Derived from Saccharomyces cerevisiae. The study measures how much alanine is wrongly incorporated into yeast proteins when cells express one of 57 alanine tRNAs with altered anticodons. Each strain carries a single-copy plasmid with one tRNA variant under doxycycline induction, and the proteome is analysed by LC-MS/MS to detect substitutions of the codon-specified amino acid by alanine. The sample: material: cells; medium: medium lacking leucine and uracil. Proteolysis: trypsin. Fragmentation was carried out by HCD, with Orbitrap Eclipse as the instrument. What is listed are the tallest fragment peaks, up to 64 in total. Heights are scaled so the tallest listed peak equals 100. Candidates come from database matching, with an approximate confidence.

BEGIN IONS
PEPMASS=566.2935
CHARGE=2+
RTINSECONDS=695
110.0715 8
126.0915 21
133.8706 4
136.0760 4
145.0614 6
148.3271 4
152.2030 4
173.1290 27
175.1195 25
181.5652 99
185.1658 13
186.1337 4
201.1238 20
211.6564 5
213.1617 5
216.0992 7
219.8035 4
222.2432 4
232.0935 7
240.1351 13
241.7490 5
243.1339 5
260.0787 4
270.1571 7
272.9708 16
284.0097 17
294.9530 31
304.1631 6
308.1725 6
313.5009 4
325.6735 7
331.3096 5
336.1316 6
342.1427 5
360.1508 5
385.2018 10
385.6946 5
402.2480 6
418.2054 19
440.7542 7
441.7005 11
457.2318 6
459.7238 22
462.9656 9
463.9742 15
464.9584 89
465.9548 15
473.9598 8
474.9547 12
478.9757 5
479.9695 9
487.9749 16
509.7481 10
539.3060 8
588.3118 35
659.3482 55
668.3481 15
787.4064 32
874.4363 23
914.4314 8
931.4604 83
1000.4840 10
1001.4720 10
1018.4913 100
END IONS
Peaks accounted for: 175.1195 -> y1 +R, 304.1631 -> y2 +E, 418.2054 -> y3 +N, 588.3118 -> y4 +K(ac), 659.3482 -> y5 +A, 787.4064 -> y6 +Q, 874.4363 -> y7 +S, 931.4604 -> y8 +G, 1018.4913 -> y9 +S, 509.7481 -> y9++, 201.1238 -> b2 +IS, 385.2018 -> y6-H2O++, 385.6946 -> y6-NH3++, 914.4314 -> y8-NH3, 457.2318 -> y8-H2O++, 1000.4840 -> y9-H2O, 1001.4720 -> y9-NH3, 240.1351 -> b3-H2O, 173.1290 -> a2, 145.0614 -> int SG, 216.0992 -> int SQ, 232.0935 -> int SGS, 360.1508 -> int SGSQ, 126.0915 -> immonium K(ac)-NH3
Best match: ISGSQAK(ac)NER, very high, 99%
PTMs: acetylation on K7 | Elemental formula: C45H78N16O18 | Calculated monoisotopic mass: 1130.5680 Da | Precursor mass error: +3.9 ppm | Matched intensity: 51% | Cleavages seen: 9 of 9 | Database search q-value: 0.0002 | From protein: Protein MPA43 (MPA43, P53583) | Protein positions: 428-437 | Species: Saccharomyces cerevisiae | Precursor neutral mass: 1130.572 Da | Order not shown by the fragments: none